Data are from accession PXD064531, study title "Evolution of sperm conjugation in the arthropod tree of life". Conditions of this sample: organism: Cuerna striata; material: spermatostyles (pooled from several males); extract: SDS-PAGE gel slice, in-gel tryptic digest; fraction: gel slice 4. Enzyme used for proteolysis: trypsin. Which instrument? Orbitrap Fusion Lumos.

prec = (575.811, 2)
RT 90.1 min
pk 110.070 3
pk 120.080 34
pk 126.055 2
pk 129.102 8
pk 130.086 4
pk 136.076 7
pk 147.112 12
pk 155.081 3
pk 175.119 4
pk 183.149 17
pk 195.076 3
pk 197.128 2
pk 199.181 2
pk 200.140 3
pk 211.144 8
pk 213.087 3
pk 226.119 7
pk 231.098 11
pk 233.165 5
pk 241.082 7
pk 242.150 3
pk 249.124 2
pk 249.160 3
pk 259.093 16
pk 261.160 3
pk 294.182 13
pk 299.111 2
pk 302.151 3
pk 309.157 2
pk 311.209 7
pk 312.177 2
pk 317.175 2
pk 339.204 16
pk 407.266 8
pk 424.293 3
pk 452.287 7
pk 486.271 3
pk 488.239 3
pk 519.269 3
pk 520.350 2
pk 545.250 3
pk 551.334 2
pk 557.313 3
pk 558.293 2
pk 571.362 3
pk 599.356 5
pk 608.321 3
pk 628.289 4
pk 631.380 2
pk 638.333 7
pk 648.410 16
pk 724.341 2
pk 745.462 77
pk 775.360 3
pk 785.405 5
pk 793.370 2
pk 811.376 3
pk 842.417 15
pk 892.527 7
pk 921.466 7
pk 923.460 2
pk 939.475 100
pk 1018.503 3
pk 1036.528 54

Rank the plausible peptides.
1. EEFPGAIIFK [0.99]

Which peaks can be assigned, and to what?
{"147.112": "y1", "294.182": "y2", "407.266": "y3", "520.350": "y4", "648.410": "y6", "745.462": "y7", "892.527": "y8", "259.093": "b2", "129.102": "y1-H2O", "130.086": "y1-NH3", "631.380": "y6-NH3", "241.082": "b2-H2O", "231.098": "a2", "226.119": "PGA internal", "242.150": "GAI internal", "302.151": "FPG internal", "339.204": "PGAI internal", "452.287": "PGAII internal", "599.356": "PGAIIF internal", "120.080": "immonium F"}

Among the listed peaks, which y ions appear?
y1, y2, y3, y4, y6, y7 and y8.

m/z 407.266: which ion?
The peak at m/z 407.266 comes from y3, that is, the last 3 residues (IFK), charge 1+.

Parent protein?
NADH dehydrogenase [ubiquinone] 1 alpha subcomplex subunit 9, mitochondrial (g.19242, A0A1B6FU20, Cuerna arida), residues 218 to 227.